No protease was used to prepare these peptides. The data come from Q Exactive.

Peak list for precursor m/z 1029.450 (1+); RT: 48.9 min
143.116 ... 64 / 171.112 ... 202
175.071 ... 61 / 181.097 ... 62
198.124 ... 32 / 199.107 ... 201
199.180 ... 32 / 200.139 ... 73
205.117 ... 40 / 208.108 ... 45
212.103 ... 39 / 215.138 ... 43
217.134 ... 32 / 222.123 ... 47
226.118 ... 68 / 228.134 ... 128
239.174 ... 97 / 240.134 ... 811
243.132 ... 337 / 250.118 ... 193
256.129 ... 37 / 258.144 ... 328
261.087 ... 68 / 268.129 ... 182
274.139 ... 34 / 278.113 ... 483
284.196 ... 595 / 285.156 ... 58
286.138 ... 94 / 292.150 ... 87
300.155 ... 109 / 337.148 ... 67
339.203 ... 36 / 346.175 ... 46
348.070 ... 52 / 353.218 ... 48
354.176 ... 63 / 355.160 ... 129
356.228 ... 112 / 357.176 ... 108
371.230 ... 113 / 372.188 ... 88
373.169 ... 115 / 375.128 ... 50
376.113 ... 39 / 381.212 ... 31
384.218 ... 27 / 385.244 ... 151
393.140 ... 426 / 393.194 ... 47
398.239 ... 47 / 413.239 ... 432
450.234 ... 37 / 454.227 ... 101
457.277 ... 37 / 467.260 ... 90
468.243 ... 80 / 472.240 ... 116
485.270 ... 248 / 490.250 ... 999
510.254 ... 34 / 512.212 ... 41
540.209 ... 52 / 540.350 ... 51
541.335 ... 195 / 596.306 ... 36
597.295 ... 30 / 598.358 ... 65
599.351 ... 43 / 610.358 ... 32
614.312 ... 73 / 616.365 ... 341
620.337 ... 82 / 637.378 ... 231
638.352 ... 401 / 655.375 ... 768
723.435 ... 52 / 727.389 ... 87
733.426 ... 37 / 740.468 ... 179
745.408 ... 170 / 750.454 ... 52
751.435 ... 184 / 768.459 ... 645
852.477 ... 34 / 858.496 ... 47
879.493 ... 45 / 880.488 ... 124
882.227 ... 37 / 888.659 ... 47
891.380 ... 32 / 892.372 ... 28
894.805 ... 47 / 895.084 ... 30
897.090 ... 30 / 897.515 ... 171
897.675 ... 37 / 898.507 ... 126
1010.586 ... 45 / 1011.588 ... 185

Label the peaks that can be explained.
{"205.117": "y2", "250.118": "a2", "274.139": "y3-H2O", "278.113": "b2", "292.150": "y3", "393.140": "b3", "393.194": "y4", "472.240": "y5-H2O", "490.250": "y5", "512.212": "a4", "540.209": "b4"}

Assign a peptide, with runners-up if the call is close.
NYDFPTSSV
P(correct): 0.99

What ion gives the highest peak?
Peak at m/z 490.250, assigned y5: the last 5 residues (PTSSV), charge 1+.